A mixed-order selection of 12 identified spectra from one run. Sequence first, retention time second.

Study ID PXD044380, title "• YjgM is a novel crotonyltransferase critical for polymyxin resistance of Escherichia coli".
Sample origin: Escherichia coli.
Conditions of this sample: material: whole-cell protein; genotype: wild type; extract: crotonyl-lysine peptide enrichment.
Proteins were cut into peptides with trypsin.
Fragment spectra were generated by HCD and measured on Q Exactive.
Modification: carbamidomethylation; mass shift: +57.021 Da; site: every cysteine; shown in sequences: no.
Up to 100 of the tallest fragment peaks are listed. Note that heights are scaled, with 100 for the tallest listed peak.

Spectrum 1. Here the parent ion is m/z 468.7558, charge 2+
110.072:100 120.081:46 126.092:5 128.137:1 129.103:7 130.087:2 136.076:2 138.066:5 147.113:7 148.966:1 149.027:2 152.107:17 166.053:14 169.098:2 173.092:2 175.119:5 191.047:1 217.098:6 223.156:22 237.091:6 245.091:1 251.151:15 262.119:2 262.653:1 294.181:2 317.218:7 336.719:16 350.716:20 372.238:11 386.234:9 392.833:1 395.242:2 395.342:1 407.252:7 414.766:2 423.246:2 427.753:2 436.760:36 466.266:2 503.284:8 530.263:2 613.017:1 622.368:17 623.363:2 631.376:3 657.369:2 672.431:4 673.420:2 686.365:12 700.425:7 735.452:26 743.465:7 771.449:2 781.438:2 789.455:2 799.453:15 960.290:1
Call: HLRPK[+68.0262]AM[+15.9949]
Estimated probability: 0.90
Other candidates: none close
Peak assignments: Imm-H = 110.072, y1 = 166.053, y2-64 = 173.092, a2 = 223.156, y2 = 237.091, b2 = 251.151, internal-PK[+68.0262] = 294.181, b5(2+) = 350.716, b6(2+) = 386.234, b3 = 407.252, precursor-64(2+) = 436.760, y4-64 = 466.266, y4 = 530.263, y5-64 = 622.368, a5 = 672.431, y5 = 686.365, b5 = 700.425, y6-64 = 735.452, y6 = 799.453
Elution time: 3.7 minutes

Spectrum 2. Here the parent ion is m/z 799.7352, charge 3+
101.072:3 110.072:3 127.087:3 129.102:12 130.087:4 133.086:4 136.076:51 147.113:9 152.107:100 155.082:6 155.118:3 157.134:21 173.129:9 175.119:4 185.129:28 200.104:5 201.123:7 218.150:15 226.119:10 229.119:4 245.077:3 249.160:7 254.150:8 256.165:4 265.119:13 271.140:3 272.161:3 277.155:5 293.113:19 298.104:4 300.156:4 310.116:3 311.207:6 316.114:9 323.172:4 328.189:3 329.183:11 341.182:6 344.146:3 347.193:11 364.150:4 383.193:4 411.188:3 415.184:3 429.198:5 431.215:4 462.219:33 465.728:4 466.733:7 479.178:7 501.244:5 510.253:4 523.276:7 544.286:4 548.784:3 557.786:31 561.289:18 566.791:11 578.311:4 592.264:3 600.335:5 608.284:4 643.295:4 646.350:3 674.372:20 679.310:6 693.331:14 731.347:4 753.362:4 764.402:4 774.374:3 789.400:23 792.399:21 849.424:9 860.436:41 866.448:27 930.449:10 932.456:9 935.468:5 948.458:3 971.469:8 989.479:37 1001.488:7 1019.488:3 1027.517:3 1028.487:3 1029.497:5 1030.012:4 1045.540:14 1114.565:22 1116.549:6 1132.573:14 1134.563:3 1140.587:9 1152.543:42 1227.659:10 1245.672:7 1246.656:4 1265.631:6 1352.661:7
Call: IAAQGHDVGK[+68.0262]SLYEADLVDEAK
Estimated probability: 0.90
Other candidates: none close
Peak assignments: Imm-Q = 101.072, Imm-H = 110.072, y1-18 = 129.102, y1-17 = 130.087, Imm-Y = 136.076, y1 = 147.113, a2 = 157.134, b2 = 185.129, internal-AQ = 200.104, y2-17 = 201.123, y2 = 218.150, internal-DL = 229.119, internal-DE = 245.077, internal-LY-28 = 249.160, internal-GK[+68.0262] = 254.150, b3 = 256.165, internal-YE-28 = 265.119, internal-AAQ = 271.140, internal-LY = 277.155, internal-YE = 293.113, internal-EAD-18 = 298.104, internal-ADL = 300.156, internal-GHD = 310.116, internal-EAD = 316.114, internal-GK[+68.0262]S-18 = 323.172, internal-DLV = 328.189, y3-18 = 329.183, internal-GK[+68.0262]S = 341.182, internal-VDE = 344.146, y3 = 347.193, internal-YEA = 364.150, internal-VDEA = 415.184, internal-EADL = 429.198, y4 = 462.219, internal-YEAD = 479.178, b10(2+) = 523.276, b11-18(2+) = 557.786, y5 = 561.289, b11(2+) = 566.791, b6 = 578.311, y6 = 674.372, b7 = 693.331, a8 = 764.402, y7 = 789.400, b8 = 792.399, b9 = 849.424, y8 = 860.436, y9-18 = 971.469, y9 = 989.479, b10 = 1045.540, b11-18 = 1114.565, b11 = 1132.573, y10 = 1152.543, b12-18 = 1227.659, y11 = 1265.631, y12 = 1352.661
Elution time: 29.5 minutes

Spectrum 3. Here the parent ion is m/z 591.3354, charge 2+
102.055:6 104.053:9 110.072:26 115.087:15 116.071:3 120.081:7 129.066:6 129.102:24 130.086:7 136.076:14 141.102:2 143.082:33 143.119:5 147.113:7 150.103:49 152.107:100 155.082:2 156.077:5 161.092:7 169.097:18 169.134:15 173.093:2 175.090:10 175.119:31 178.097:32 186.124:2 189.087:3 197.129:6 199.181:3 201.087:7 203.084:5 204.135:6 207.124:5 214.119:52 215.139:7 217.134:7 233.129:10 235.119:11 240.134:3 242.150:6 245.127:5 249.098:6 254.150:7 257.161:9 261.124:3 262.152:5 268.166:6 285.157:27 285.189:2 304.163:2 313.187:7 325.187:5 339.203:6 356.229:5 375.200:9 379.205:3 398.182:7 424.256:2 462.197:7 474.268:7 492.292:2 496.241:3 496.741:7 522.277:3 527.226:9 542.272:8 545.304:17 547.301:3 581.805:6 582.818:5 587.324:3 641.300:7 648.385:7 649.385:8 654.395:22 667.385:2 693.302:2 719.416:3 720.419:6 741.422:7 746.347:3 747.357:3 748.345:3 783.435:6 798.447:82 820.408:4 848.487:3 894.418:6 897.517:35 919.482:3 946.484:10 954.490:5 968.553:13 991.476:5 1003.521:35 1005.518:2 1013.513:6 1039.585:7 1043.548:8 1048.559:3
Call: AAAAVGK[+68.0262]AVAER
Estimated probability: 0.90
Other candidates: none close
Peak assignments: Imm-E = 102.055, a2 = 115.087, b2 = 143.082, y1 = 175.119, a3 = 186.124, b3 = 214.119, internal-AAV = 242.150, a4 = 257.161, b4 = 285.157, y2 = 304.163, internal-AAAV = 313.187, internal-GK[+68.0262]A = 325.187, y3 = 375.200, internal-AVGK[+68.0262] = 424.256, y4 = 474.268, y5 = 545.304, y11-17(2+) = 547.301, precursor-17(2+) = 582.818, y6 = 741.422, y7 = 798.447, y8 = 897.517, y9 = 968.553, y10 = 1039.585
Elution time: 9.8 minutes

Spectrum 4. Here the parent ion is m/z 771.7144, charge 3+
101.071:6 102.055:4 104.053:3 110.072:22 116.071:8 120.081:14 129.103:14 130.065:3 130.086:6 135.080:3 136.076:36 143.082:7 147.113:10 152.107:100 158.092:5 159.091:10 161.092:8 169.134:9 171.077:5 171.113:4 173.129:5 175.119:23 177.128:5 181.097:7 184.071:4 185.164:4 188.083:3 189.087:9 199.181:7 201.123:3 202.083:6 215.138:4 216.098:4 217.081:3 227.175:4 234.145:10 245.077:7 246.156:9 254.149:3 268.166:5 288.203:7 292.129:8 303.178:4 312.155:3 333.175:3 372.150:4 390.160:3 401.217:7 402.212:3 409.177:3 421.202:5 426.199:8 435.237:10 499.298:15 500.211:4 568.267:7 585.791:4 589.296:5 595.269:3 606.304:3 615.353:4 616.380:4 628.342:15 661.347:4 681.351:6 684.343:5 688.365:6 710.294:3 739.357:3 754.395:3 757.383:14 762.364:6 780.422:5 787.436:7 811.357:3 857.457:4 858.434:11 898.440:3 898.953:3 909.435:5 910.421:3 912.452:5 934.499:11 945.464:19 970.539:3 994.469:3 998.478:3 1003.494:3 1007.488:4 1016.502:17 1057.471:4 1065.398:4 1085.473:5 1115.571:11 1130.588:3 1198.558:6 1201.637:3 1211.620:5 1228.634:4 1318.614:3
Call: STNSQPWHFIVASTEEGK[+68.0262]AR
Estimated probability: 0.90
Other candidates: none close
Peak assignments: Imm-Q = 101.071, Imm-E = 102.055, Imm-H = 110.072, Imm-F = 120.081, y1-17 = 158.092, Imm-W = 159.091, a2 = 161.092, b2-18 = 171.077, y1 = 175.119, b2 = 189.087, y2 = 246.156, b4-18 = 372.150, b4 = 390.160, y7-17(2+) = 421.202, y4 = 499.298, b5-18 = 500.211, internal-PWHF = 568.267, y5 = 628.342, internal-PWHFI = 681.351, y12(2+) = 688.365, y6 = 757.383, internal-PWHFIV = 780.422, y7 = 858.434, y8 = 945.464, y9 = 1016.502, b9 = 1085.473, y10 = 1115.571, b10 = 1198.558, y11-17 = 1211.620
Elution time: 34.7 minutes

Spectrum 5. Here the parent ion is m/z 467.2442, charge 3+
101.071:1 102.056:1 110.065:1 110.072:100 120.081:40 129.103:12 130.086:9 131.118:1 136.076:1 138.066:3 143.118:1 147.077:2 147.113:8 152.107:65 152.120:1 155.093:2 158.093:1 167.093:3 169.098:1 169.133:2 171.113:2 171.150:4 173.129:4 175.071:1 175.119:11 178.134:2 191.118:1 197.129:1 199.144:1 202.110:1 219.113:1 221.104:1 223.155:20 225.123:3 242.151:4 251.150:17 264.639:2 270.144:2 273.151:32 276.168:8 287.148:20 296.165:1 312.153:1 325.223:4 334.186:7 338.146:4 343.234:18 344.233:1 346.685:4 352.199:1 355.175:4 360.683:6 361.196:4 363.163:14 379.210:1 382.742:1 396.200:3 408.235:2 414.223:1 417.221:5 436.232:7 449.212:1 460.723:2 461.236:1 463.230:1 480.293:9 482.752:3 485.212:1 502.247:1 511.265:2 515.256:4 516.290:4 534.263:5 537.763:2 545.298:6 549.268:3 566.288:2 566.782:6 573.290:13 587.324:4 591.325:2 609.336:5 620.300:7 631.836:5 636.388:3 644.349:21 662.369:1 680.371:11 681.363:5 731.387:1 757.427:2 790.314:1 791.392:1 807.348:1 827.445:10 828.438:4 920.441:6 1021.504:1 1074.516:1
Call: HLQGHFAEHK[+68.0262]K
Estimated probability: 0.90
Other candidates: none close
Peak assignments: Imm-Q = 101.071, Imm-E = 102.056, Imm-H = 110.072, Imm-F = 120.081, y1-18 = 129.103, y1-17 = 130.086, y1 = 147.113, internal-FA-28 = 191.118, internal-FA = 219.113, a2 = 223.155, internal-LQ = 242.151, b2 = 251.150, b5(2+) = 287.148, y4-18(2+) = 296.165, y2-18 = 325.223, internal-HK[+68.0262] = 334.186, internal-AEH = 338.146, y2 = 343.234, b6(2+) = 360.683, b3-18 = 361.196, b3 = 379.210, b7(2+) = 396.200, a4 = 408.235, y6(2+) = 414.223, b4 = 436.232, b8(2+) = 460.723, internal-EHK[+68.0262] = 463.230, y3 = 480.293, y7(2+) = 482.752, internal-HFAE = 485.212, y8(2+) = 511.265, internal-AEHK[+68.0262] = 534.263, a5 = 545.298, y9-18(2+) = 566.288, y9-17(2+) = 566.782, b5 = 573.290, y4-18 = 591.325, y4 = 609.336, y10(2+) = 631.836, y5-18 = 662.369, y5 = 680.371, b7 = 791.392, y6 = 827.445, b8 = 920.441
Elution time: 3.6 minutes

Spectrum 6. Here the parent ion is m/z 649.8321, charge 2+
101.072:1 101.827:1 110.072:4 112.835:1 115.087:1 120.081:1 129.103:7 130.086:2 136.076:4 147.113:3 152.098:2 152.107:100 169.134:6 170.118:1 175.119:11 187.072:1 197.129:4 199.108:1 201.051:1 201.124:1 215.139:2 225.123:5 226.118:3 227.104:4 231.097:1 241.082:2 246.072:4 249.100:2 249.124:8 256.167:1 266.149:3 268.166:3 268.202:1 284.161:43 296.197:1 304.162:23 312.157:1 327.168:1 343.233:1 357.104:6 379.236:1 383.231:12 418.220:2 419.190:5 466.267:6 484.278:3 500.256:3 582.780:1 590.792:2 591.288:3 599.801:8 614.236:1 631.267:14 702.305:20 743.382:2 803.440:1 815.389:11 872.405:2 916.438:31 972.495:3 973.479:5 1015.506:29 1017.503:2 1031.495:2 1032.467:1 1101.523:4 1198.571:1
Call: SK[+68.0262]VTIAPDDER
Estimated probability: 0.90
Other candidates: none close
Peak assignments: y1 = 175.119, internal-TI-18 = 197.129, internal-VT = 201.124, internal-TI = 215.139, a2 = 256.167, b2-18 = 266.149, internal-K[+68.0262]V-28 = 268.202, b2 = 284.161, internal-K[+68.0262]V = 296.197, y2 = 304.162, b3 = 383.231, y3 = 419.190, b4-18 = 466.267, b4 = 484.278, y5-17 = 614.236, y5 = 631.267, y6 = 702.305, y7 = 815.389, y8 = 916.438, y9 = 1015.506
Elution time: 12.4 minutes

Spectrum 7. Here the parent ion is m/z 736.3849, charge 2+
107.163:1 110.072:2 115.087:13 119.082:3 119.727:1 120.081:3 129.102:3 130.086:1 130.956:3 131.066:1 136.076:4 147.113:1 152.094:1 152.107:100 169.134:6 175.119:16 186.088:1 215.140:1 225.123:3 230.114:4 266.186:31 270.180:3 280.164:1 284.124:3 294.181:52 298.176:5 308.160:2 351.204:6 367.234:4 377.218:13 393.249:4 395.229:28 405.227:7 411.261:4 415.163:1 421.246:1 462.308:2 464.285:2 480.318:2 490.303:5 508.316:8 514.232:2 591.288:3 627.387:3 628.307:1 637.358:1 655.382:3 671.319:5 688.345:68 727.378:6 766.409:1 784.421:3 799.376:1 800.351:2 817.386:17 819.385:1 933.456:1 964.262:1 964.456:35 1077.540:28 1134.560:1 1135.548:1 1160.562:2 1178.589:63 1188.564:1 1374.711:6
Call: PK[+68.0262]TLFEPGEMVR
Estimated probability: 0.90
Other candidates: none close
Peak assignments: Imm-F = 120.081, y1 = 175.119, internal-TL = 215.140, a2 = 266.186, internal-K[+68.0262]T-28 = 270.180, internal-K[+68.0262]T-18 = 280.164, internal-EPG = 284.124, b2 = 294.181, internal-K[+68.0262]T = 298.176, a3 = 367.234, b3-18 = 377.218, internal-K[+68.0262]TL-18 = 393.249, b3 = 395.229, y3 = 405.227, internal-K[+68.0262]TL = 411.261, internal-PGEM = 415.163, a4 = 480.318, b4-18 = 490.303, b4 = 508.316, internal-PGEMV = 514.232, y5 = 591.288, a5 = 627.387, b5 = 655.382, y6-17 = 671.319, y6 = 688.345, precursor-18(2+) = 727.378, b6-18 = 766.409, b6 = 784.421, y7-18 = 799.376, y7 = 817.386, y8 = 964.456, y9 = 1077.540, y10 = 1178.589, y11 = 1374.711
Elution time: 32.7 minutes

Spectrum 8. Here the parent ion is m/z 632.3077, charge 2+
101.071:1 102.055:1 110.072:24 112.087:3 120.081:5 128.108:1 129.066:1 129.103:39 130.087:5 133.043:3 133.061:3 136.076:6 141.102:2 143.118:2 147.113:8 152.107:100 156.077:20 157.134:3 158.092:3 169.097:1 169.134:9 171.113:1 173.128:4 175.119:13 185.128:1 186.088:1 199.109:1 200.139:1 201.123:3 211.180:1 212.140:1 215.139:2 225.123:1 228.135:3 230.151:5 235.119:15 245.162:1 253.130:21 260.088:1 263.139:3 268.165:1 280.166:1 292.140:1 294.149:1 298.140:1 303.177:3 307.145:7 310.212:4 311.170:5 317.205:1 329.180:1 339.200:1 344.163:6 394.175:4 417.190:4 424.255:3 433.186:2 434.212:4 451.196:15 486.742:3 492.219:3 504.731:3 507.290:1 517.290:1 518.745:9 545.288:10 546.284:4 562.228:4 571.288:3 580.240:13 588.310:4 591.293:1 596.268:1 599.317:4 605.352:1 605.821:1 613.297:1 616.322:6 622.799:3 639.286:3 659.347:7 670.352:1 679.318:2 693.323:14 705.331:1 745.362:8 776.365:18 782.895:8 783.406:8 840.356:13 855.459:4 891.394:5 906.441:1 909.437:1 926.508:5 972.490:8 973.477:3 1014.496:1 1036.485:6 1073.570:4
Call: GGIK[+68.0262]M[+15.9949]IEGSCK
Estimated probability: 0.90
Other candidates: none close
Peak assignments: Imm-E = 102.055, y1-18 = 129.103, y1-17 = 130.087, Imm-C(cam) = 133.043, y1 = 147.113, a3 = 200.139, b3 = 228.135, y2 = 307.145, y3 = 394.175, b4 = 424.255, y4-18 = 433.186, y4 = 451.196, y8-64(2+) = 486.742, b5-64 = 507.290, y8(2+) = 518.745, y5-18 = 562.228, b5 = 571.288, y5 = 580.240, y6 = 693.323, y7-64 = 776.365, y7 = 840.356, y8 = 1036.485
Elution time: 10.4 minutes

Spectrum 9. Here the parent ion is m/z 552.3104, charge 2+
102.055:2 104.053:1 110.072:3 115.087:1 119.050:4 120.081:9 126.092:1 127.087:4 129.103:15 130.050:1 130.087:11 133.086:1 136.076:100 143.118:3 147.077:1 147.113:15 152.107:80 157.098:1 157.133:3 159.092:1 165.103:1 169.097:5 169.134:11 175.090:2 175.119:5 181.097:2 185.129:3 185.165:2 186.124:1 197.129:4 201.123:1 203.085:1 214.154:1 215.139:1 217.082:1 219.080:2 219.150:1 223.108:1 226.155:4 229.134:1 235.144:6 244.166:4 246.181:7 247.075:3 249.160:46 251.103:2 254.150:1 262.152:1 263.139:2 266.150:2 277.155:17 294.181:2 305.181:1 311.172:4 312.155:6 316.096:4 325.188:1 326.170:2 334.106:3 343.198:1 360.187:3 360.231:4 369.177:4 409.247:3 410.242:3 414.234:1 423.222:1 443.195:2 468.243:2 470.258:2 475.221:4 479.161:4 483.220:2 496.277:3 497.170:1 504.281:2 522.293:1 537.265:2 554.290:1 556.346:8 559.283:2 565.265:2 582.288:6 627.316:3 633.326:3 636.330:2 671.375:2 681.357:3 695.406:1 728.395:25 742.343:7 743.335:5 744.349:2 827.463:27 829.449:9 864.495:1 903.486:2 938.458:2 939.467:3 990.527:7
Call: IYVGDK[+68.0262]NVK
Estimated probability: 0.90
Other candidates: none close
Peak assignments: y1-18 = 129.103, y1-17 = 130.087, Imm-Y = 136.076, y1 = 147.113, internal-VG = 157.098, internal-YV-28 = 235.144, y2 = 246.181, a2 = 249.160, internal-YV = 263.139, b2 = 277.155, internal-K[+68.0262]N = 311.172, internal-DK[+68.0262] = 312.155, y3-17 = 343.198, internal-GDK[+68.0262] = 369.177, internal-K[+68.0262]NV = 410.242, y7(2+) = 414.234, internal-VGDK[+68.0262] = 468.243, internal-GDK[+68.0262]N = 483.220, y4 = 556.346, y5 = 671.375, y6 = 728.395, y7 = 827.463, y8 = 990.527
Elution time: 13.8 minutes

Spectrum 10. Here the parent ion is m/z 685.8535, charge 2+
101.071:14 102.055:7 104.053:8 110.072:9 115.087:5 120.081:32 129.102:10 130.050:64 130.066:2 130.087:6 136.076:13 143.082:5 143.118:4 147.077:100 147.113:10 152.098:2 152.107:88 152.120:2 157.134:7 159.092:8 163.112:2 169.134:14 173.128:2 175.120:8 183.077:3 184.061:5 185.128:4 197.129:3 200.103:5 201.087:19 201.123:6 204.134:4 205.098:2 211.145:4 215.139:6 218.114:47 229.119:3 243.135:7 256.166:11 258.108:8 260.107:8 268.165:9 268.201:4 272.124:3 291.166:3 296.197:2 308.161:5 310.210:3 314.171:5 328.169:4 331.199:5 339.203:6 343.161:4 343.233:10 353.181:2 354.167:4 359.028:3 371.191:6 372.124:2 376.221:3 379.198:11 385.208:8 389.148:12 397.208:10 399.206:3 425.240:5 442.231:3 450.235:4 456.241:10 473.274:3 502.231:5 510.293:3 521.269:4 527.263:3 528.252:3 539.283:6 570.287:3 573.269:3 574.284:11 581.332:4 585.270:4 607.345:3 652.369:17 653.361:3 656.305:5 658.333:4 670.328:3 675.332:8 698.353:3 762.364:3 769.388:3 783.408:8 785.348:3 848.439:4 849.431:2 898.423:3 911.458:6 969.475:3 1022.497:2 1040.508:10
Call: AAIEAK[+68.0262]MQELAQ
Estimated probability: 0.90
Other candidates: none close
Peak assignments: Imm-Q = 101.071, Imm-E = 102.055, Imm-M = 104.053, a2 = 115.087, y1-17 = 130.050, b2 = 143.082, y1 = 147.077, internal-AI-28 = 157.134, internal-AI = 185.128, y2-18 = 200.103, y2-17 = 201.087, internal-IE-28 = 215.139, y2 = 218.114, internal-IE = 243.135, b3 = 256.166, internal-QE = 258.108, internal-MQ = 260.107, internal-AK[+68.0262] = 268.165, y3-17 = 314.171, internal-K[+68.0262]M = 328.169, y3 = 331.199, internal-QEL-18 = 353.181, internal-QEL = 371.191, internal-EAK[+68.0262]-18 = 379.198, b4 = 385.208, internal-MQE = 389.148, internal-EAK[+68.0262] = 397.208, internal-AK[+68.0262]M = 399.206, y4-18 = 442.231, b5 = 456.241, internal-MQEL = 502.231, internal-IEAK[+68.0262] = 510.293, internal-AK[+68.0262]MQ = 527.263, internal-EAK[+68.0262]M = 528.252, y5-18 = 570.287, internal-K[+68.0262]MQE = 585.270, b6 = 652.369, b7 = 783.408, b8 = 911.458, y8-17 = 969.475, b9-18 = 1022.497, b9 = 1040.508
Elution time: 38.5 minutes

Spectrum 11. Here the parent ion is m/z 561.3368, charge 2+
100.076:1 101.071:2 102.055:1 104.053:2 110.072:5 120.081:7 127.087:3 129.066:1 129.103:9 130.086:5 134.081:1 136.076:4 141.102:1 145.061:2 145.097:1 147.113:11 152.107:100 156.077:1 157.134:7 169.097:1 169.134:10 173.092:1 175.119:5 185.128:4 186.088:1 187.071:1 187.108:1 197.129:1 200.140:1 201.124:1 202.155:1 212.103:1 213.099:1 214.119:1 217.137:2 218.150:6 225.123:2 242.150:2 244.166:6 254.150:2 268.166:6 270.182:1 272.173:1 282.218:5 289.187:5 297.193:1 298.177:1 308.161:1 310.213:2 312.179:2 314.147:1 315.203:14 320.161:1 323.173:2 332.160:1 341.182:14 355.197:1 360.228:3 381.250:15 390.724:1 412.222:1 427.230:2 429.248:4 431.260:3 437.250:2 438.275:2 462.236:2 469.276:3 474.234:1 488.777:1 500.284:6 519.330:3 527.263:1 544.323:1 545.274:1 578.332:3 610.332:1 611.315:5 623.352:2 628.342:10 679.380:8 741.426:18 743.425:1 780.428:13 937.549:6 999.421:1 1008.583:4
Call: IAK[+68.0262]LQANPAK
Estimated probability: 0.90
Other candidates: none close
Peak assignments: Imm-Q = 101.071, y1-18 = 129.103, y1-17 = 130.086, y1 = 147.113, a2 = 157.134, b2 = 185.128, y2-18 = 200.140, y2-17 = 201.124, y2 = 218.150, y3-18 = 297.193, y3-17 = 298.177, internal-QAN = 314.147, y3 = 315.203, b3 = 381.250, y4-17 = 412.222, internal-LQAN = 427.230, y4 = 429.248, internal-K[+68.0262]LQ = 438.275, y8(2+) = 469.276, y5 = 500.284, y6-17 = 611.315, y6 = 628.342, y7 = 741.426, y8 = 937.549, y9 = 1008.583
Elution time: 10.5 minutes

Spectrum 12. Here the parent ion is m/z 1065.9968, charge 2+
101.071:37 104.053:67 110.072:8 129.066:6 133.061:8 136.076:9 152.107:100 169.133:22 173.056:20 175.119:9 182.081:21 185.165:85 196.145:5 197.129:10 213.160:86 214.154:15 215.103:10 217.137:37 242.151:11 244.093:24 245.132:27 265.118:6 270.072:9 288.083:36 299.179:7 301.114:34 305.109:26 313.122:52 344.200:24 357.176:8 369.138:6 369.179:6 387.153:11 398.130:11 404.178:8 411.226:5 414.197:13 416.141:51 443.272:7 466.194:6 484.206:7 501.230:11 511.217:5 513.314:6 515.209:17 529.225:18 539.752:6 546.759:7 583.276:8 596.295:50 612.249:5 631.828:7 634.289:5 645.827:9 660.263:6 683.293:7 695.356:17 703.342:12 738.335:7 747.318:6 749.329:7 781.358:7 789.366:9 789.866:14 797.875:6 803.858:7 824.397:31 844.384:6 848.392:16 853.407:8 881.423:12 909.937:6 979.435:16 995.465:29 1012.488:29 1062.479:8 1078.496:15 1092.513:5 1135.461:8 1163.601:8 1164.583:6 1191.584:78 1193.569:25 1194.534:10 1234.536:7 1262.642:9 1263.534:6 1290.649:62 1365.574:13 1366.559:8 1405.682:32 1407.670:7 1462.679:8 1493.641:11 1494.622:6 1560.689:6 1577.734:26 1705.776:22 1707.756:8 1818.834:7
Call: VIMVDHEGNK[+68.0262]VDGDQIMY
Estimated probability: 0.90
Other candidates: none close
Peak assignments: Imm-Q = 101.071, Imm-M = 104.053, Imm-H = 110.072, Imm-Y = 136.076, internal-DG = 173.056, y1 = 182.081, a2 = 185.165, b2 = 213.160, internal-QI-28 = 214.154, internal-VD = 215.103, internal-IM-28 = 217.137, internal-QI = 242.151, internal-DQ = 244.093, internal-IM = 245.132, internal-DGD = 288.083, internal-EGN = 301.114, y2 = 313.122, b3 = 344.200, internal-DQI = 357.176, internal-VDGD = 387.153, internal-K[+68.0262]VD = 411.226, internal-GDQI = 414.197, internal-DGDQ = 416.141, b4 = 443.272, b10(2+) = 596.295, b11(2+) = 645.827, b6 = 695.356, b12(2+) = 703.342, b14(2+) = 789.366, b14(2+)+i = 789.866, b7 = 824.397, b15-18(2+) = 844.384, b15(2+) = 853.407, b8 = 881.423, b16(2+) = 909.937, b9 = 995.465, b10 = 1191.584, b11 = 1290.649, b12 = 1405.682, b14-17 = 1560.689, b14 = 1577.734, b15 = 1705.776
Elution time: 31.7 minutes